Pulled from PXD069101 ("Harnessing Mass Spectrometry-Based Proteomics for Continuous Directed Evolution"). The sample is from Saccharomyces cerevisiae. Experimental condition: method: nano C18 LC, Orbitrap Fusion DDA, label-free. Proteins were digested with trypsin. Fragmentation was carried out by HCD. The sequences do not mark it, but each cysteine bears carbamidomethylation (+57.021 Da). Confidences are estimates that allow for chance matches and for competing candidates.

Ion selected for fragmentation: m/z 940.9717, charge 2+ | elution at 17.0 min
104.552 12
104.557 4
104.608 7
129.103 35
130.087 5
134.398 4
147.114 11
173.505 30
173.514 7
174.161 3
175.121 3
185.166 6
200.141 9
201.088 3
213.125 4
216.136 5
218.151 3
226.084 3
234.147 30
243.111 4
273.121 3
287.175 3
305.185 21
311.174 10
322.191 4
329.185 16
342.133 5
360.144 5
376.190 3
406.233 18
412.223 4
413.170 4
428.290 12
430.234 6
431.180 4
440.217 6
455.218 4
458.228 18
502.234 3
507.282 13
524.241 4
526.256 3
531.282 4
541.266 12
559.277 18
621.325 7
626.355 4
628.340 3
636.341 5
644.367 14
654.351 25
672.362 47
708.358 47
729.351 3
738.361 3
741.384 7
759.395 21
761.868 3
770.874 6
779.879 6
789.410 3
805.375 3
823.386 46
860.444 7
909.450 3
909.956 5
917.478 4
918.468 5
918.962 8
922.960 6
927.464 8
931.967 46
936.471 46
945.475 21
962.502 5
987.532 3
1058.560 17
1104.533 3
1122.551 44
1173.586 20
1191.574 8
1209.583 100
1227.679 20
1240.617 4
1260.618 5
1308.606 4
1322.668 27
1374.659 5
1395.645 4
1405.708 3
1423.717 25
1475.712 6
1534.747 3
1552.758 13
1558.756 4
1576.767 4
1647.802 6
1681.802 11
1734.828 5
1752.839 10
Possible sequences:
1. KAEETISWLDSNTTASK (0.99)
Chemical formula: C80H129N21O31 | Monoisotopic mass: 1879.9163 Da | Explained intensity: 81% | Cleavages seen: 16 of 16 | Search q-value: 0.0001 | Organism: Saccharomyces cerevisiae | Measured neutral mass: 1879.929 Da | Stretches of unproven order: none
Fragment annotation:
y11	1209.583
b6	672.362
y7	708.358
y9	936.471
p-H2O²⁺	931.967
y8	823.386
y10	1122.551
y1-H2O	129.103
y2	234.147
y12	1322.668
y13	1423.717
b6-H2O	654.351
b7	759.395
b8	945.475
y3	305.185
b10	1173.586
y4	406.233
b5	559.277
b4	458.228
b9	1058.560
b3	329.185
a6	644.367
y5	507.282
y14	1552.758
b5-H2O	541.266
y15	1681.802
y1	147.114
b3-H2O	311.174
y16	1752.839
b2	200.141
b8-H2O	927.464
y11-H2O	1191.574
b7-H2O	741.384
y6	621.325
b13	1475.712
b14-H2O²⁺	779.879
b15	1647.802
a4	430.234
b4-H2O	440.217
internal EET-H2O	342.133
internal EET	360.144
b11	1260.618
y9-H2O	918.468
b16	1734.828
y1-NH3	130.087
b12	1374.659
y2-H2O	216.136
internal AEET	431.180
a8	917.478
b14	1576.767
a5	531.282
b14-H2O	1558.756
b13²⁺	738.361
b13-H2O²⁺	729.351
internal SWLD	502.234
y8-H2O	805.375
y3-H2O	287.175
y13-H2O	1405.708
y14-H2O	1534.747
y10-H2O	1104.533
internal AE	201.088